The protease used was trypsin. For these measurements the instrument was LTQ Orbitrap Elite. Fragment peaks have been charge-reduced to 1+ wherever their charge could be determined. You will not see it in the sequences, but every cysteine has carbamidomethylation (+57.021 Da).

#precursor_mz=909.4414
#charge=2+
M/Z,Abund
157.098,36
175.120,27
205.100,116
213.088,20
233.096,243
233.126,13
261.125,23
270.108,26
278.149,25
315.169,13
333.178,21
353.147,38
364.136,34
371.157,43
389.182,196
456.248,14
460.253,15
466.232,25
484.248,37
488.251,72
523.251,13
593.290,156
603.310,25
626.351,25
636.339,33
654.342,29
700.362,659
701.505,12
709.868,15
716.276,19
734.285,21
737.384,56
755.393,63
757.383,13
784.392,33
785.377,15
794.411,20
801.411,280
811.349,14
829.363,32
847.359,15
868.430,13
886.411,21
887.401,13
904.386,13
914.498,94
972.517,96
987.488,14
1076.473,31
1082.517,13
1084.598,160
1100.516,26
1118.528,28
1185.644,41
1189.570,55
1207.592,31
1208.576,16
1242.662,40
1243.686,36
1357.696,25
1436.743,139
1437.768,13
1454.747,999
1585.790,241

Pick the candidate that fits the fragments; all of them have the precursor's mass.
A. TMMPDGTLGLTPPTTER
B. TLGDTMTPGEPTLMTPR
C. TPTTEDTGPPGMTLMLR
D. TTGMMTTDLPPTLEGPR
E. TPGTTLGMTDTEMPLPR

Best fit: A

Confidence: 99%
Marked peaks: y(1) 175.120; a(2) 205.100; internal-PD 213.088; b(2) 233.096; internal-PDG 270.108; b(3) 364.136; internal-PDGT 371.157; y(4)-H2O 488.251; y(5) 603.310; y(6) 700.362; b(7)-H2O 716.276; b(7) 734.285; y(7)-NH3 784.392; y(7) 801.411; b(8)-H2O 829.363; b(8) 847.359; b(9) 904.386; y(8) 914.498; y(10) 1084.598; b(11)-H2O 1100.516; b(11) 1118.528; y(11) 1185.644; y(12) 1242.662; y(13) 1357.696; y(14)-H2O 1436.743; y(14) 1454.747; y(15) 1585.790